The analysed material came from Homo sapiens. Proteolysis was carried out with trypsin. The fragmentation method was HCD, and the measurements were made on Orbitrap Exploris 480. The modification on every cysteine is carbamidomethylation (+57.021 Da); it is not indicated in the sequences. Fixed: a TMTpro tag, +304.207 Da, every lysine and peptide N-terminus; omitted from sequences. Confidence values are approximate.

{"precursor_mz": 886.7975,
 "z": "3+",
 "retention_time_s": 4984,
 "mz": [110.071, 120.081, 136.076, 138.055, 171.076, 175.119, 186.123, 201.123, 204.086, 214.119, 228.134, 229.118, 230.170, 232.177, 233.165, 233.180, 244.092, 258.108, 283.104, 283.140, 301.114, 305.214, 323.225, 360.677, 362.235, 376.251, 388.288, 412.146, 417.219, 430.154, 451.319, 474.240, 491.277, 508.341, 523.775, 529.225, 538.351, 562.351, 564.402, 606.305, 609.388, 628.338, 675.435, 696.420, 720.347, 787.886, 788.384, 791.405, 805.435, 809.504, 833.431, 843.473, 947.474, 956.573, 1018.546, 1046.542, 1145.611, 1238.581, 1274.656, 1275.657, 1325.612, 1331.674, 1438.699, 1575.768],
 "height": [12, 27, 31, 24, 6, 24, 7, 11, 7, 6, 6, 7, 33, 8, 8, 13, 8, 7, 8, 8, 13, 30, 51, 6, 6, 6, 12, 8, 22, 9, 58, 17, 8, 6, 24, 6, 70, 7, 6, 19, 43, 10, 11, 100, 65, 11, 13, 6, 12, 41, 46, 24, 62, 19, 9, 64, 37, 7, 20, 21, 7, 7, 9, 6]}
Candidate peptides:
1. GEDNINVVEGNEQFISASK 99%
Mods: only the fixed ones; Monoisotopic mass: 2657.3794 Da; Intensity explained: 65%; Protein: Serine protease 1 (PRSS1, P00760); Protein's organism: Bos taurus; Neutral mass: 2657.371 Da; Order taken from the database: N11-Q13
Peak identities: 120.081: imm. F, 186.123: NV-CO internal, 201.123: IS internal, 214.119: NV internal, 228.134: NI internal, 229.118: VE internal, 244.092: NE internal, 258.108: EQ internal, 283.104: EGN-H2O internal, 301.114: EGN internal, 305.214: tag ion, 362.235: b1, 430.154: EGNE internal, 451.319: y1, 491.277: b2, 538.351: y2, 606.305: b3, 609.388: y3, 696.420: y4, 720.347: b4, 805.435: a5, 809.504: y5, 833.431: b5, 947.474: b6, 956.573: y6, 1018.546: a7, 1046.542: b7, 1145.611: b8, 1274.656: b9, 1275.657: b9 isotope, 1331.674: b10